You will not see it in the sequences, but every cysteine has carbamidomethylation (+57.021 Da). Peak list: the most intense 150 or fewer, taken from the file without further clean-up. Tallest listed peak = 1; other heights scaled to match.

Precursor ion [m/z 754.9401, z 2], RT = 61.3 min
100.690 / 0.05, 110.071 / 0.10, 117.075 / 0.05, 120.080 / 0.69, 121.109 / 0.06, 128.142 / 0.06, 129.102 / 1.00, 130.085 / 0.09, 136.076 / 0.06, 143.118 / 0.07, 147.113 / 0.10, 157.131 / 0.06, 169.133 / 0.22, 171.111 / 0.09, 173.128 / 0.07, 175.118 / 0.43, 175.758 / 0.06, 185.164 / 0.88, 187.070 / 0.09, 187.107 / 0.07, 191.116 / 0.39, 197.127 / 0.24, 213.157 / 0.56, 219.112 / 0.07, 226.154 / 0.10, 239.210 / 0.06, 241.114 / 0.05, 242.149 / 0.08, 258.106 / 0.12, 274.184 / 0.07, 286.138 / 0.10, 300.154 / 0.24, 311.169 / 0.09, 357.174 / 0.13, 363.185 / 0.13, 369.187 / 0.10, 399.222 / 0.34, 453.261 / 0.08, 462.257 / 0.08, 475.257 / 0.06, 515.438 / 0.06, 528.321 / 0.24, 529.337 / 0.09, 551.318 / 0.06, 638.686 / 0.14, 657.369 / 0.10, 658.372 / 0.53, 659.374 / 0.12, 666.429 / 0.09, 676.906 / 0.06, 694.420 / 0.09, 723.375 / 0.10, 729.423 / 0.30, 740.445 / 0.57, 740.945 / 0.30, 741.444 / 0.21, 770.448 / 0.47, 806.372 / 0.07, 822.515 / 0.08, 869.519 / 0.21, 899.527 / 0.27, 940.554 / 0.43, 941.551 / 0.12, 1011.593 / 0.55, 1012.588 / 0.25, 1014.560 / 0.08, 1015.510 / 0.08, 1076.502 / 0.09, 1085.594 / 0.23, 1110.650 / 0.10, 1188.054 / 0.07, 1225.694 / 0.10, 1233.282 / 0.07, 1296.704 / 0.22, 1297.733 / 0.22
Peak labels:
mz,ion
175.118,y_1
528.321,y_4
657.369,y_5
770.448,y_6
869.519,y_7
940.554,y_8
1011.593,y_9
1110.650,y_10
1225.694,y_11
1296.704,y_12
213.157,b_2
399.222,b_4
551.318,b_6-H2O
185.164,a_2
242.149,int(VAA)
286.138,int(ADV)
300.154,int(LAD)
357.174,int(ADVA)
941.551,y_8 13C
1012.588,y_9 13C
Best hit: VLADVAAVLEQPKR (prob. 99%)
Mods: none | Molecular formula: C67H117N19O20 | Theoretical neutral mass: 1507.8722 Da | Matched intensity: 40% | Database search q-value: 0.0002 | Source protein: Dihydrolipoamide acetyltransferase component of pyruvate dehydrogenase complex (bkdC1, Q9XA62) | Position in protein: 451-464 | Organism: Streptomyces coelicolor | Neutral mass: 1507.866 Da | Residues whose order the peaks leave open: V1-L2, Q11-K13

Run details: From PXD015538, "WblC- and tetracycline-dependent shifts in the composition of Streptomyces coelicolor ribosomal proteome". Material from Streptomyces coelicolor A3(2) was analysed. Recorded for this sample: strain: A3(2); material: 70S ribosome fraction; genotype: wild type; treatment: untreated. Peptides were produced with trypsin as the protease. Fragmentation: HCD; instrument: Q Exactive.